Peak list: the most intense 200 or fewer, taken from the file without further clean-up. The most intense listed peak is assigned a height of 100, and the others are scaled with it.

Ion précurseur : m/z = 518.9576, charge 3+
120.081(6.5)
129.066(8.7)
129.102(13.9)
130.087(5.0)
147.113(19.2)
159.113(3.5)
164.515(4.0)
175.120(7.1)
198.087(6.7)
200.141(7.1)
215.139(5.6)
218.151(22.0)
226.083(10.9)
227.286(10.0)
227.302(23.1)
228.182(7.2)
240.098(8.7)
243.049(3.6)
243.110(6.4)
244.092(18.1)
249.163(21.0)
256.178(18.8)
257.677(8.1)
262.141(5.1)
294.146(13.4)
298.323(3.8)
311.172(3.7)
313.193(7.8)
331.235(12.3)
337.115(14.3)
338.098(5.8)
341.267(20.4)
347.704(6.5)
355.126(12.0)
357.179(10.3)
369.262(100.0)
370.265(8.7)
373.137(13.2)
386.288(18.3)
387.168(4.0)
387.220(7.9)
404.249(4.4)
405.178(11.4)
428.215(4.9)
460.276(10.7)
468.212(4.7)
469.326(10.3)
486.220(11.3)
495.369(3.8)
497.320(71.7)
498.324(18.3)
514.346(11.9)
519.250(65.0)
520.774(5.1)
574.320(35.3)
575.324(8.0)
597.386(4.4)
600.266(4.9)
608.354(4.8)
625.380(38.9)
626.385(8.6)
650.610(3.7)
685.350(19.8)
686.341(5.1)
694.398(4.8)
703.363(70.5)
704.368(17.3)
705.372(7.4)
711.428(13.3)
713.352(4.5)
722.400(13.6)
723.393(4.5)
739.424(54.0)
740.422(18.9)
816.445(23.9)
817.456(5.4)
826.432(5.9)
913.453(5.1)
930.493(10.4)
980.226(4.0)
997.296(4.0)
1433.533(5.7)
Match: RVIQQNIENELAK (0.99)
Modifications: none
Chemical formula: C66H115N21O22
Precursor error: -1.0 ppm
Explained intensity: 72%
Cleavages seen: 11 of 12
Fragment matches: 120.081 b2-NH3++, 129.102 y1-H2O, 130.087 y1-NH3, 147.113 y1, 200.141 y2-H2O, 218.151 y2, 226.083 EN-H2O internal, 228.182 a2, 243.110 QN internal, 244.092 EN internal, 249.163 b4++, 256.178 b2, 313.193 b5++, 331.235 y3, 341.267 a3, 355.126 ENE-H2O internal, 357.179 NIE internal, 369.262 b3, 370.265 b3 isotope, 373.137 ENE internal, 428.215 NELA internal, 460.276 y4, 469.326 a4, 486.220 IENE internal, 497.320 b4, 498.324 b4 isotope, 520.774 y9-H2O++, 574.320 y5, 575.324 y5 isotope, 597.386 a5, 608.354 b5-NH3, 625.380 b5, 626.385 b5 isotope, 685.350 y6-H2O, 686.341 y6-NH3, 703.363 y6, 704.368 y6 isotope, 705.372 y6 2nd isotope, 711.428 a6, 722.400 b6-NH3, 739.424 b6, 740.422 b6 isotope, 816.445 y7, 817.456 y7 isotope, 930.493 y8

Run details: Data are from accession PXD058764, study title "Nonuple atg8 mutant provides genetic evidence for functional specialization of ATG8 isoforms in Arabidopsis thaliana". Source organism: Arabidopsis thaliana. The sample: strain: Col-0; material: seedlings, 7-day-old; extract: streptavidin pull-down of biotinylated proteins, on-bead trypsin digest. Proteins were proteolysed with trypsin. Acquired on Orbitrap Exploris 480 with HCD.